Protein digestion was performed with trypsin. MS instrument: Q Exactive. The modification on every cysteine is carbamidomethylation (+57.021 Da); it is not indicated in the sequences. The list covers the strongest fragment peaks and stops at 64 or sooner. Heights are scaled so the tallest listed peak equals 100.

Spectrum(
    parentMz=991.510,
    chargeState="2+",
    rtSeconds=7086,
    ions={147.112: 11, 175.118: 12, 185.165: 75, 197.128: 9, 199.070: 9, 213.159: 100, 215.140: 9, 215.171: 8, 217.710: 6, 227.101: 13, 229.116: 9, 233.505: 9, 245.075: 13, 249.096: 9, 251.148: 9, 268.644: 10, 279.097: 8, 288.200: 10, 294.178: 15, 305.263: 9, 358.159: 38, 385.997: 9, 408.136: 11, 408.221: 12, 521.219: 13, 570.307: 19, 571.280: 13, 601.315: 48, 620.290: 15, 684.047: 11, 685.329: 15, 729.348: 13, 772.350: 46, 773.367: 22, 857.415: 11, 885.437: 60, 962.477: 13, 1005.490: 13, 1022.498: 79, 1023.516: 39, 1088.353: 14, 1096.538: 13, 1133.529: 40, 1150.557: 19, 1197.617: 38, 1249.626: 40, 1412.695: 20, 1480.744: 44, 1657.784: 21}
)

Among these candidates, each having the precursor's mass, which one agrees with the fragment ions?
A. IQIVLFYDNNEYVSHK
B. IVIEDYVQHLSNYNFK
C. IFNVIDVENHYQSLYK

Which one? B, IVIEDYVQHLSNYNFK.

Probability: 99%
Peak assignments:
y1+	147.11
a2+	185.17
b2+	213.16
int. ED	245.08
int. HL	251.15
int. DY	279.10
y2+	294.18
int. IED	358.16
int. EDY	408.14
y3+	408.22
int. IEDY	521.22
b5+	570.31
y4+	571.28
y5+	685.33
y6+	772.35
y7+	885.44
y8-NH3+	1005.49
y8+	1022.50
y9-NH3+	1133.53
y9+	1150.56
y10+	1249.63
y11+	1412.70